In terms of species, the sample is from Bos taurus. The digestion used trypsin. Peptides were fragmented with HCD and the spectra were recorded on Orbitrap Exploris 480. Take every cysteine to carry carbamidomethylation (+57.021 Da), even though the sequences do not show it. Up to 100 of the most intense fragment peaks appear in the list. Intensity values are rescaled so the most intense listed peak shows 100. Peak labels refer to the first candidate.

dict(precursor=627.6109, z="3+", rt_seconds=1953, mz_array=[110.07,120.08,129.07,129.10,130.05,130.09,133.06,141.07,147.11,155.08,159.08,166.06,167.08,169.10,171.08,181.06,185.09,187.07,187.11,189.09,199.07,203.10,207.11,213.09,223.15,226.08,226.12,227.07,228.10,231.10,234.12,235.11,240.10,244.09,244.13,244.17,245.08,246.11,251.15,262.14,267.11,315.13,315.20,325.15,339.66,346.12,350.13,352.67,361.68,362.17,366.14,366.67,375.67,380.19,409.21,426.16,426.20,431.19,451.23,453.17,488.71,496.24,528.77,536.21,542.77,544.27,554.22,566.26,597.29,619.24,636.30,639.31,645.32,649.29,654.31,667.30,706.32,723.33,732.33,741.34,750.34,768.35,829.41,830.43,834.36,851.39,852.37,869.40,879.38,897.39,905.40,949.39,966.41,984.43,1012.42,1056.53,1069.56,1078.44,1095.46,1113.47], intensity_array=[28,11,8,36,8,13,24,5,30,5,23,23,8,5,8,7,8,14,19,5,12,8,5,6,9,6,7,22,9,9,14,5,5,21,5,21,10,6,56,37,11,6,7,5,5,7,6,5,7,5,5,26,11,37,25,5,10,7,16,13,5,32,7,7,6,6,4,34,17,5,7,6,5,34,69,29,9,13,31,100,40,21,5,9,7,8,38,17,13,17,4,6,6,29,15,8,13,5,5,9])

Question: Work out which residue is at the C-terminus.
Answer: Lysine (K)

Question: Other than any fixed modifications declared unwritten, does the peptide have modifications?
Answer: No reportable modification.

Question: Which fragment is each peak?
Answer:
y1 +K: 147.11
y2 +D: 262.14
y3 +F: 409.21
y4 +S: 496.24
y5 +T: 597.29
y6 +G: 654.31
y7 +S: 741.34
y8 +Q: 869.40
y9 +D: 984.43
y10 +E: 1113.47
b2 +IH: 251.15
b3 +E: 380.19
b4 +A: 451.23
b4++: 226.12
b5 +D: 566.26
b6 +T: 667.30
b7 +T: 768.35
b8 +E: 897.39
b9 +D: 1012.42
y1-H2O: 129.10
y1-NH3: 130.09
y2-H2O: 244.13
y6-H2O: 636.30
y7-H2O: 723.33
y8-H2O: 851.39
y8-NH3: 852.37
y8-H2O++: 426.20
y9-H2O: 966.41
y10-H2O: 1095.46
b6-H2O: 649.29
b6-H2O++: 325.15
b7-H2O: 750.34
b7-H2O++: 375.67
b8-H2O: 879.38
a2: 223.15
a6: 639.31
int. GT-H2O: 141.07
int. GT: 159.08
int. TS-H2O: 171.08
int. TT-H2O: 185.09
int. AD: 187.07
int. TS: 189.09
int. TT: 203.10
int. SF-CO: 207.11
int. TE-H2O: 213.09
int. ED-H2O: 227.07
int. SGT-H2O: 228.10
int. TE: 231.10
int. SF: 235.11
int. DQ: 244.09
int. ED: 245.08
int. SGT: 246.11
int. HE: 267.11
int. TED: 346.12
int. SFD: 350.13
int. HEAD: 453.17
immonium H: 110.07
immonium F: 120.08

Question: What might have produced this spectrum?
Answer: IHEADTTEDQSGTSFDK
Chance of being right: 0.99